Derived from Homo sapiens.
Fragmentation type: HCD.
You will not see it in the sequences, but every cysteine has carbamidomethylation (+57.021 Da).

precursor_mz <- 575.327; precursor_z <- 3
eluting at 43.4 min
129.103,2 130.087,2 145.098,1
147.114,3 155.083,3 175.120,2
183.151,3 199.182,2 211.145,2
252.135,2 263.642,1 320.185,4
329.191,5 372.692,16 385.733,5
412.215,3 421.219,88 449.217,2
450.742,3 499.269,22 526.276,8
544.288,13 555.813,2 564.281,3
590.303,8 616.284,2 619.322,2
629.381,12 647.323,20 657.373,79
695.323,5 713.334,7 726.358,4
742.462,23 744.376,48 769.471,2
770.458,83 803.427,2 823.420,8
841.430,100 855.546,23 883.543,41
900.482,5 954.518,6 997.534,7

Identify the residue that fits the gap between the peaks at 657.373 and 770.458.
Here the gap is 113.085, a match for leucine or isoleucine (L/I) with its residue mass of 113.084.

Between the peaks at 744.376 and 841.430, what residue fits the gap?
They sit 97.054 apart, and that matches proline (P) (residue mass 97.053).

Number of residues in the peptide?
Residue count: 18.

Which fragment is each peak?
129.103 = y1-H2O | 130.087 = y1-NH3 | 147.114 = y1 | 155.083 = internal-PG | 183.151 = internal-LP-CO | 211.145 = internal-LP | 252.135 = internal-PPG | 263.642 = b6-H2O(2+) | 320.185 = b7-H2O(2+) | 372.692 = y8(2+) | 385.733 = b8(2+) | 412.215 = y9-H2O(2+) | 421.219 = y9(2+) | 526.276 = b6-H2O | 544.288 = b6 | 590.303 = y6 | 629.381 = a7 | 647.323 = y7 | 657.373 = b7 | 742.462 = a8 | 744.376 = y8 | 770.458 = b8 | 823.420 = y9-H2O | 841.430 = y9 | 855.546 = a9 | 883.543 = b9 | 954.518 = y10

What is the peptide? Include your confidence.
RATAGSLILPPGPGGTMK
Estimated probability: 0.99
Other contenders: none

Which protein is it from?
F-BAR domain only protein 1 (FCHO1, O14526), residues 381 to 398.

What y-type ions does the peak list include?
y1, y6, y7, y8, y9 and y10.